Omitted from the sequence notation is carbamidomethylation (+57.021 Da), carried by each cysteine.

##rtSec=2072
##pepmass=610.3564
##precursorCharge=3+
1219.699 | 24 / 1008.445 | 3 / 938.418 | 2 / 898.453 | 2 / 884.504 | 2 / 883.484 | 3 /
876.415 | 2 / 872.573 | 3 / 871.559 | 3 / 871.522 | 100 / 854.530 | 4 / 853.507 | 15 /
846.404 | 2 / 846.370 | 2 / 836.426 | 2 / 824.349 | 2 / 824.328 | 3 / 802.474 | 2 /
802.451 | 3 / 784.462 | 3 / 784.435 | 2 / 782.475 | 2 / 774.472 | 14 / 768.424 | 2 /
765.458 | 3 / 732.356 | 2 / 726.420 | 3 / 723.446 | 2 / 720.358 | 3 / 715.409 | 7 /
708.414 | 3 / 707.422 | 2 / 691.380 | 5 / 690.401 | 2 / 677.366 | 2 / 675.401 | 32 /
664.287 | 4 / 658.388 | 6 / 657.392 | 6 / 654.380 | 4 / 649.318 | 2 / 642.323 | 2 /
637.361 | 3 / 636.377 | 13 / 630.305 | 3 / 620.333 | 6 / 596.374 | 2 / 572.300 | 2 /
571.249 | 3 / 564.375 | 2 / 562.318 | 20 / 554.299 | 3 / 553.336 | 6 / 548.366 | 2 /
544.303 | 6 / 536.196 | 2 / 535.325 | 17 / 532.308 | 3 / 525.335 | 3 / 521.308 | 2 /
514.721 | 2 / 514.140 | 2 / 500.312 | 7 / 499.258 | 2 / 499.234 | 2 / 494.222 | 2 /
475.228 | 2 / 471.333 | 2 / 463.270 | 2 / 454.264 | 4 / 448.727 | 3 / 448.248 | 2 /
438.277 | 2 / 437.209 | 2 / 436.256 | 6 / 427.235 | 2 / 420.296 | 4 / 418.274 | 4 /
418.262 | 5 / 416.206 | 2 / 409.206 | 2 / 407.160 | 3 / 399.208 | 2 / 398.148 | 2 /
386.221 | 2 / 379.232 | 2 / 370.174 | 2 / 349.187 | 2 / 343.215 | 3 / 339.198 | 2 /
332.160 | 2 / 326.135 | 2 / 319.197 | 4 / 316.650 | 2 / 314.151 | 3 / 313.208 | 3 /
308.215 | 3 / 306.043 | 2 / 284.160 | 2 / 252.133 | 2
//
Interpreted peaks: 691.380 [y6] | 521.308 [b4] | 774.472 [b6 +PR] | 871.522 [b7 +P] | 436.256 [b7^2] | 853.507 [b7-H2O]
Top candidate: YTKKPRPVAPPQPPPR (prob. 55%)

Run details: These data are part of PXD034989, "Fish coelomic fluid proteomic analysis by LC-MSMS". Proteins were subjected to digestion with trypsin. Mass spectrometer used: timsTOF Pro.